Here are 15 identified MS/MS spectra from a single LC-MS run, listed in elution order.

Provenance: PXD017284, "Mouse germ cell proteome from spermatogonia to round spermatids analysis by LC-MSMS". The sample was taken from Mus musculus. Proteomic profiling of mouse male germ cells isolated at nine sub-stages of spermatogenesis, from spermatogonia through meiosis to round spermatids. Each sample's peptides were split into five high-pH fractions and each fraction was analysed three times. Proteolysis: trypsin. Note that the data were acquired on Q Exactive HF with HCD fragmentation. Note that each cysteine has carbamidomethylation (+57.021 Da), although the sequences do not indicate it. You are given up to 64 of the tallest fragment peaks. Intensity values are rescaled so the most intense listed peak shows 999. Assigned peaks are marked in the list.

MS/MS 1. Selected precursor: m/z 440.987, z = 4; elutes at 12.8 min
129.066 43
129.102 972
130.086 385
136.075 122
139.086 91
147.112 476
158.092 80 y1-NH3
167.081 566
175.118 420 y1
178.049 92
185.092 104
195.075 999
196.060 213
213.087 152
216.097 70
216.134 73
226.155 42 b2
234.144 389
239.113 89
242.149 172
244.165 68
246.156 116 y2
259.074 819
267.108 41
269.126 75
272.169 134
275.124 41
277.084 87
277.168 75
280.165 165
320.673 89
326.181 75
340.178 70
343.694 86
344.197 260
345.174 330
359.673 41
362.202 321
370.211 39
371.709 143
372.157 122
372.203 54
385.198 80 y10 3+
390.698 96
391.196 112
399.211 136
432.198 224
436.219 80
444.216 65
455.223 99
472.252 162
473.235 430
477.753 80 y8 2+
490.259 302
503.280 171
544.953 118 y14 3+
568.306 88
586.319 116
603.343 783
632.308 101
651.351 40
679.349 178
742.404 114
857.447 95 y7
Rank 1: KPERPAQPPKEQEAR
Match confidence: 90%

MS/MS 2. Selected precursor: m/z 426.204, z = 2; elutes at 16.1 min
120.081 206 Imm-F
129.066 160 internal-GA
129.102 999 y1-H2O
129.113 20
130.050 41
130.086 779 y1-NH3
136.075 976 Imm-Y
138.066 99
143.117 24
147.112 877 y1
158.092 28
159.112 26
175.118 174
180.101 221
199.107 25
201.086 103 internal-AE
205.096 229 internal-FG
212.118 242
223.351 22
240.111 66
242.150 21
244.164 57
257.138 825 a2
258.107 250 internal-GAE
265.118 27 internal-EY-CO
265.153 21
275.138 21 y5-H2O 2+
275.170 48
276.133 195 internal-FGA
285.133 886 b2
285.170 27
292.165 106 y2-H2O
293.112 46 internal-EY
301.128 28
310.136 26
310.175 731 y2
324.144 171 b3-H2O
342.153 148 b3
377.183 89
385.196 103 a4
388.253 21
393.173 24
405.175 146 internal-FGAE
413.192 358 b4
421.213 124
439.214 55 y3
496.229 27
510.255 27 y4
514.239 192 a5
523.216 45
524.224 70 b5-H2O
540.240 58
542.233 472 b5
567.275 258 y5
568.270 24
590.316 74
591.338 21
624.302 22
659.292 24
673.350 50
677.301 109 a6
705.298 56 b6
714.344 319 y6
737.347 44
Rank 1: HFGAEYK
Match confidence: 99%

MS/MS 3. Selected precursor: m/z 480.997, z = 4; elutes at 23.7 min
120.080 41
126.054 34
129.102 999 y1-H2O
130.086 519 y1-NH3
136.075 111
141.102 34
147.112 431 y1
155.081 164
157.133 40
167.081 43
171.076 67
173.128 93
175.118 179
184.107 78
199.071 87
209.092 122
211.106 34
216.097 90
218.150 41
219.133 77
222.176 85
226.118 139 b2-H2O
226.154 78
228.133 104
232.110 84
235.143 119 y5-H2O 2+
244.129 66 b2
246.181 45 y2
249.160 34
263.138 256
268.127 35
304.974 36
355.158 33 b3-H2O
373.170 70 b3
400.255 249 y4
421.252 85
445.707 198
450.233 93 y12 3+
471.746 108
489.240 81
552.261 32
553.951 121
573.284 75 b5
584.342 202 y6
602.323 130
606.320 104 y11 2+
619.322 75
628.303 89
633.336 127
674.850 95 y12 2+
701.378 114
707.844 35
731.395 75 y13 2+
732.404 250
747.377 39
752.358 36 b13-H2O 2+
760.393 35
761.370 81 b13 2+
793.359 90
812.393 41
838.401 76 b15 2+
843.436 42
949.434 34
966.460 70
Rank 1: DKESLHENLRDPSPGVK
Match confidence: 99%

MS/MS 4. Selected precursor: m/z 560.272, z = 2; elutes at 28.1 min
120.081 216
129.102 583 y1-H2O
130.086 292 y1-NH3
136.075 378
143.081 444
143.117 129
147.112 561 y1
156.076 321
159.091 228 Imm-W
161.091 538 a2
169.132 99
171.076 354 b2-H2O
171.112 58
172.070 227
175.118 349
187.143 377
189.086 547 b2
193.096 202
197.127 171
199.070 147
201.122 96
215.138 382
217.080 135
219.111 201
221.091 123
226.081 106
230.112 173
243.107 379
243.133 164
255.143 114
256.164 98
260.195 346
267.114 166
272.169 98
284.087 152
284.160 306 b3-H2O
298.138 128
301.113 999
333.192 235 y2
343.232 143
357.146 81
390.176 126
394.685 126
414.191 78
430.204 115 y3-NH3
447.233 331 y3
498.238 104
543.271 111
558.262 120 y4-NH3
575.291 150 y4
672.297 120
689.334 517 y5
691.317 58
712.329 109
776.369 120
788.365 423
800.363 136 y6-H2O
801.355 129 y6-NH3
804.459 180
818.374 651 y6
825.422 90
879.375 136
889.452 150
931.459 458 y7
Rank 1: STLENQNWK
Match confidence: 99%

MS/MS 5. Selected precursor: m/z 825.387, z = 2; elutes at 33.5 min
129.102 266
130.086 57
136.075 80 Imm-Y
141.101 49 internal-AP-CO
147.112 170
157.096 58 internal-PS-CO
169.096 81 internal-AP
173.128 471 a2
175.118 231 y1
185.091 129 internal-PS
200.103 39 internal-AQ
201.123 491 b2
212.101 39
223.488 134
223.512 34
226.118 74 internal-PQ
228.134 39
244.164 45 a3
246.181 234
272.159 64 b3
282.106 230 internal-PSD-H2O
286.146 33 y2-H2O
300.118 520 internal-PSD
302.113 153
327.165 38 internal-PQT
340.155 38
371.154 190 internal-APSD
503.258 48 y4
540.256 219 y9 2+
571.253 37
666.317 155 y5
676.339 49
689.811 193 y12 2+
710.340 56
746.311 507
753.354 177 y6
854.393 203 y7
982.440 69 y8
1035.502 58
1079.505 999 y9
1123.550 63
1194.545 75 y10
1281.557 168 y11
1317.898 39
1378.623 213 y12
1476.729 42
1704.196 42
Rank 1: SLAPSDPQTSYAQER
Match confidence: 99%

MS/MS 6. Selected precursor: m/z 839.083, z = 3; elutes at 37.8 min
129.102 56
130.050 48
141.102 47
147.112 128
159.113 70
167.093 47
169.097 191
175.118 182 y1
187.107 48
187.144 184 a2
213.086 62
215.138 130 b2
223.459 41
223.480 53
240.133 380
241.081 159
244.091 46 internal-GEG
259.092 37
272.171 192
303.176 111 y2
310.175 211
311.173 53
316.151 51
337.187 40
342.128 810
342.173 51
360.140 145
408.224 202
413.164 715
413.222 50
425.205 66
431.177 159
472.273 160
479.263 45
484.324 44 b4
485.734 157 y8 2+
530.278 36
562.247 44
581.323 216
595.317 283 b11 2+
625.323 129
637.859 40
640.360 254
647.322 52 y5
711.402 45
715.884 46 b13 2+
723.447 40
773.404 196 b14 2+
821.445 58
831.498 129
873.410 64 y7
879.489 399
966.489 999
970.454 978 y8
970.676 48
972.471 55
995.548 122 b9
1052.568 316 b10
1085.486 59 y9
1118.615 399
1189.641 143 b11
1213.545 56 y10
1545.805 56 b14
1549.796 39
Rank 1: TILRPEVGEGHIQDPPESQEQR
Match confidence: 99%

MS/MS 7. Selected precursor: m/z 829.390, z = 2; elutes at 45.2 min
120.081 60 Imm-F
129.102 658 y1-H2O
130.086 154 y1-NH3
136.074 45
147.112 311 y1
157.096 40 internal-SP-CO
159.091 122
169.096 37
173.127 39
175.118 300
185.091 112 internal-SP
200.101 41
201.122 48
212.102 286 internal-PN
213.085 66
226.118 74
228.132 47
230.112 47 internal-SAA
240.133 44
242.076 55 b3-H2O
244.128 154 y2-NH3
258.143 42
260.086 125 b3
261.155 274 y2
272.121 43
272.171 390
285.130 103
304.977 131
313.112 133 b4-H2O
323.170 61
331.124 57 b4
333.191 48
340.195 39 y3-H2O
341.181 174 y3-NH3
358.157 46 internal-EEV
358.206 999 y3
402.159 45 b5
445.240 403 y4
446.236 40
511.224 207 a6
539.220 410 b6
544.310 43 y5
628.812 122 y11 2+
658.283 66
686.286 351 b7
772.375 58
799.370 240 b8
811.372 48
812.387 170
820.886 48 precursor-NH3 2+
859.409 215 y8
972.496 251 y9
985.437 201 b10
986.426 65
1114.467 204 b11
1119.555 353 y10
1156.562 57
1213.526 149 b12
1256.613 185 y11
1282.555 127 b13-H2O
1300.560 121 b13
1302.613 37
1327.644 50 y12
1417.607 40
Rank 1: DGSAAHFLGEEVSPNK
Match confidence: 99%

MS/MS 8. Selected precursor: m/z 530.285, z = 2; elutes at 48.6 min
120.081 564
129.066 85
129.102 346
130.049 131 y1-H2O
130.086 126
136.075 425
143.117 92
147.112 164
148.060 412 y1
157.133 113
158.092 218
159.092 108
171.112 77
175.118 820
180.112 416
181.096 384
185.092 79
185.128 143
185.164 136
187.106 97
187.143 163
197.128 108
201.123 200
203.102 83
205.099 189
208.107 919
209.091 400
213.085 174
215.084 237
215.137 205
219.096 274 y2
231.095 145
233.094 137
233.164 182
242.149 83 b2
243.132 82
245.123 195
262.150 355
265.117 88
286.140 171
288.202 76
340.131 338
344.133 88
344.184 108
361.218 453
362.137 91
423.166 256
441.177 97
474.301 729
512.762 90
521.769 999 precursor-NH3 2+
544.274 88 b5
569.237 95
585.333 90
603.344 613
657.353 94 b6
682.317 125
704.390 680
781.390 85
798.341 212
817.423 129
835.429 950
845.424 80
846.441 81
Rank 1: LQSTNLALAE
Match confidence: 90%

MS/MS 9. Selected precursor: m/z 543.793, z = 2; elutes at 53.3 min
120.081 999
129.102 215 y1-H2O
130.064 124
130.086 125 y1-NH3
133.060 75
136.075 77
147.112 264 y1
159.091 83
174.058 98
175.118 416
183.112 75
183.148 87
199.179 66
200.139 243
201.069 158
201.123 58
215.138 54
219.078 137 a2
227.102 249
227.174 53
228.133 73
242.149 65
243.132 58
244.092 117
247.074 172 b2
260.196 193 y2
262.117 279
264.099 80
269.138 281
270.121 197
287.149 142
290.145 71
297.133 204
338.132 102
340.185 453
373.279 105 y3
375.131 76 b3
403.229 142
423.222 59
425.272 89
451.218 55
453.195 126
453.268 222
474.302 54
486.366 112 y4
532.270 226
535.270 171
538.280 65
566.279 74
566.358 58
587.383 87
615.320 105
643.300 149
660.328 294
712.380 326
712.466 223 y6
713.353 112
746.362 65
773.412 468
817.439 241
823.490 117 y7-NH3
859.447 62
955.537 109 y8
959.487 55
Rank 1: MDQPELILK
Match confidence: 99%
Likely interfering peptide: QWLQEIDR [z=2] - y1 = 175.118; y2 = 290.145; y3 = 403.229; y4 = 532.270; y5 = 660.328; y6 = 773.412; y7 = 959.487

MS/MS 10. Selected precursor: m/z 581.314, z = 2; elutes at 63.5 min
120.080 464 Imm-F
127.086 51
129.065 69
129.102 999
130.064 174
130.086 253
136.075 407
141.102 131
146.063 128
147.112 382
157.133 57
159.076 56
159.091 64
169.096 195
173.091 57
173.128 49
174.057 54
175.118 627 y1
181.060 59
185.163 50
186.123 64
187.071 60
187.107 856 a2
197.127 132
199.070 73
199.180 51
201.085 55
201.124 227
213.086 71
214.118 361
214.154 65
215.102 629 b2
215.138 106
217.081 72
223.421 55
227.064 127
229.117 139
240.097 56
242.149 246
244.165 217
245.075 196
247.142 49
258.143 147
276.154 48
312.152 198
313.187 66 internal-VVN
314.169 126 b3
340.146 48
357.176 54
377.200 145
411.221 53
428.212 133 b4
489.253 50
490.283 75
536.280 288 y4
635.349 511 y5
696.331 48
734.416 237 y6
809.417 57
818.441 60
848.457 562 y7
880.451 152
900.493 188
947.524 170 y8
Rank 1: DVVNVVFVDR
Match confidence: 99%

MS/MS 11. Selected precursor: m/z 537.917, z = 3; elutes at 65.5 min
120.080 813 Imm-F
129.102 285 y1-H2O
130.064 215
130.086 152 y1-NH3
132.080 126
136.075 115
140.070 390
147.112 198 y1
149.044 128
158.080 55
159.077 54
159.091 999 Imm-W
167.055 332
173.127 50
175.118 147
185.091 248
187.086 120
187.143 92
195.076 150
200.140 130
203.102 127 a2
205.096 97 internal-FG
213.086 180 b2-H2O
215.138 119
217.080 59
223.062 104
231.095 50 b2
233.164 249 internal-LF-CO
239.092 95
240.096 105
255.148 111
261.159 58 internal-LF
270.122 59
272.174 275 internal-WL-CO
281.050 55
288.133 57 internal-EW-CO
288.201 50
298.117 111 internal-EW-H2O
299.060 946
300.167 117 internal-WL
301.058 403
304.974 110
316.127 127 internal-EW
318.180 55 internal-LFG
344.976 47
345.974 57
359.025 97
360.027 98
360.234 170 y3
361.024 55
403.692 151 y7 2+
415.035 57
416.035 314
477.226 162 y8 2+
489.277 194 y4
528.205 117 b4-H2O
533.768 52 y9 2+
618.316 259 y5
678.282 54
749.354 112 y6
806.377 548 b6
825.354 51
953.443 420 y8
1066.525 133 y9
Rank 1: ETEWLFGMEEGRK
Match confidence: 99%

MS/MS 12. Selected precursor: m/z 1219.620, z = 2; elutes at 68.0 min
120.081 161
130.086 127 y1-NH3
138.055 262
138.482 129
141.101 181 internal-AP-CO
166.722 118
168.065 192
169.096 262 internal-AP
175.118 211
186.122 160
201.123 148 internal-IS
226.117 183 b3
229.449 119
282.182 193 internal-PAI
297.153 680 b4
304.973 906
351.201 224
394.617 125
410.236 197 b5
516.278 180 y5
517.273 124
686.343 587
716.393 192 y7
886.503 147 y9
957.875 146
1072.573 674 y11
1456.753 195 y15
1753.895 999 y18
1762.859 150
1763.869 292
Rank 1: GAPAISSTPAEAELAGEGISINTGPK
Match confidence: 90%

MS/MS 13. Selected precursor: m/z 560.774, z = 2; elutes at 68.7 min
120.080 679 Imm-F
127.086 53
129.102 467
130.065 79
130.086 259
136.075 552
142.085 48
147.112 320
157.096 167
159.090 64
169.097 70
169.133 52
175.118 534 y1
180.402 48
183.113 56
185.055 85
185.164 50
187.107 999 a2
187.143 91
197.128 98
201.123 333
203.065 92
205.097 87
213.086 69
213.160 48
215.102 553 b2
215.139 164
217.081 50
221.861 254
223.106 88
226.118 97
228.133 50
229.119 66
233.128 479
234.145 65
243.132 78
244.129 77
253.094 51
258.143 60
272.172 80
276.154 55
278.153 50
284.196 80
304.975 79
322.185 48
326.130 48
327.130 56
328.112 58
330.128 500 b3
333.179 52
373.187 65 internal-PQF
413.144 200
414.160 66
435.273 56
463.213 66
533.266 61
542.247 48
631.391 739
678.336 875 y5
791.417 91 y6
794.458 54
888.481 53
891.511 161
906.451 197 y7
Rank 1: DVDIPQFMR
Match confidence: 95%

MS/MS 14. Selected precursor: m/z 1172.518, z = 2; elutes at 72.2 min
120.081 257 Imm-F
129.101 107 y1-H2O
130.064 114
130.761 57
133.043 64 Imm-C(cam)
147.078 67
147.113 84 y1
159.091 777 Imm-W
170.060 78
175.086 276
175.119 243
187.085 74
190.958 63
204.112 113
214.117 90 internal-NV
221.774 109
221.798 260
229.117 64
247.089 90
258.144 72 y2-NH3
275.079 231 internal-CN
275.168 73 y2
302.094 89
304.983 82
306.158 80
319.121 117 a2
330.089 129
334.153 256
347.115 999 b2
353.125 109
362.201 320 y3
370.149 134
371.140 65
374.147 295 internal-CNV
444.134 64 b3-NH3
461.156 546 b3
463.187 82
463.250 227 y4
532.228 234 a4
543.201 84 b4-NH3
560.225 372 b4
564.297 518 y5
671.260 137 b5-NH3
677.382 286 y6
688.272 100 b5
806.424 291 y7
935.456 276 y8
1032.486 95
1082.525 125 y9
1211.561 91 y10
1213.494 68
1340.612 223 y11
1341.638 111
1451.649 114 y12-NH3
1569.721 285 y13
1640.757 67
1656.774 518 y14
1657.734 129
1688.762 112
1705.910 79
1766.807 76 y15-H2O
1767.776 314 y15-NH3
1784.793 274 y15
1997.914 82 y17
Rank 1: WCNVQSTQEEFEELTTSQK
Match confidence: 99%

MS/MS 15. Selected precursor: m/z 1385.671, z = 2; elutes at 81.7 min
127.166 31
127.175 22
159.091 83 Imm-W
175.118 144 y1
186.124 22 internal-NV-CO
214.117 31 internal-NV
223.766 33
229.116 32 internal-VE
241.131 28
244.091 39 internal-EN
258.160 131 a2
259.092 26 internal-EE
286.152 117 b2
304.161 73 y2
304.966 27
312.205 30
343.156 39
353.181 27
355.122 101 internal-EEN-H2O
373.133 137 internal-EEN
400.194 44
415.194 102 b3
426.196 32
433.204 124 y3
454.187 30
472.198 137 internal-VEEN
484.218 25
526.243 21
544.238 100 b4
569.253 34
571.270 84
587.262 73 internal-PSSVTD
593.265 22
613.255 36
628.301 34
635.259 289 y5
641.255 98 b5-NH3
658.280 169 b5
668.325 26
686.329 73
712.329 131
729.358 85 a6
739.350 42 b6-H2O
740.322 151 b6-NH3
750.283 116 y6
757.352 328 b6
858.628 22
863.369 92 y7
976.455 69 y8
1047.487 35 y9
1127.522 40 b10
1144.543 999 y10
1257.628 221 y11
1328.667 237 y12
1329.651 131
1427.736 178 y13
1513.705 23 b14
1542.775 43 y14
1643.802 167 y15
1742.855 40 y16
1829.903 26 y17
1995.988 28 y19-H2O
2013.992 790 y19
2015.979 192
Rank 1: WVEENVPSSVTDVALPALLDSDEER
Match confidence: 99%